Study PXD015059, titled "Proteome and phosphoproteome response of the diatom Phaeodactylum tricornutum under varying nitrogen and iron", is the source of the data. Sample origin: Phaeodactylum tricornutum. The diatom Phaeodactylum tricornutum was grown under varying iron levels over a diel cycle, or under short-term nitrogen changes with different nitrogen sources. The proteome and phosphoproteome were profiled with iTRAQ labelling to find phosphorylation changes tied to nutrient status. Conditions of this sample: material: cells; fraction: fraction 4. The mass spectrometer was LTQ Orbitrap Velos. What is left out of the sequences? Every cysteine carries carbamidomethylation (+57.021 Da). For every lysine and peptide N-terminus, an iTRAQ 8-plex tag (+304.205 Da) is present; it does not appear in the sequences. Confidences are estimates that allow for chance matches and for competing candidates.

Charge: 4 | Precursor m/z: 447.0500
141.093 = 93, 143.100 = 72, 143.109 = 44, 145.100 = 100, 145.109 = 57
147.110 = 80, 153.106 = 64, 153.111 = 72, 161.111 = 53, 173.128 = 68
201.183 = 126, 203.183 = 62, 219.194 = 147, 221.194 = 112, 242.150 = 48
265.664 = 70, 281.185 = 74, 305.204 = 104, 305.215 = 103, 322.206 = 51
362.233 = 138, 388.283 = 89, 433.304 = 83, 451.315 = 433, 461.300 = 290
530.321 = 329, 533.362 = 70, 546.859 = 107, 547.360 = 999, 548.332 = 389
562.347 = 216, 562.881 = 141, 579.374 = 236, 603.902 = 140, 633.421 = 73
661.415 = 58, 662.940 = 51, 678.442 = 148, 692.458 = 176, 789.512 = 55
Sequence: RSIKIQK
Estimated probability: 0.99
Alternatives: none
Precursor mass error: -3.1 ppm
Share of listed intensity explained: 67%
Precursor neutral mass: 1784.171 Da
Peak labels:
242.150	internal-IQ
265.664	b2-H2O²⁺
305.204	tag ion
322.206	b3-H2O²⁺
433.304	a1
451.315	y1
461.300	b1
530.321	b2-H2O
547.360	b4²⁺
548.332	b2
562.347	y2-NH3
562.881	y4²⁺
579.374	y2
603.902	b5²⁺
633.421	a3
661.415	b3
662.940	y6²⁺
692.458	y3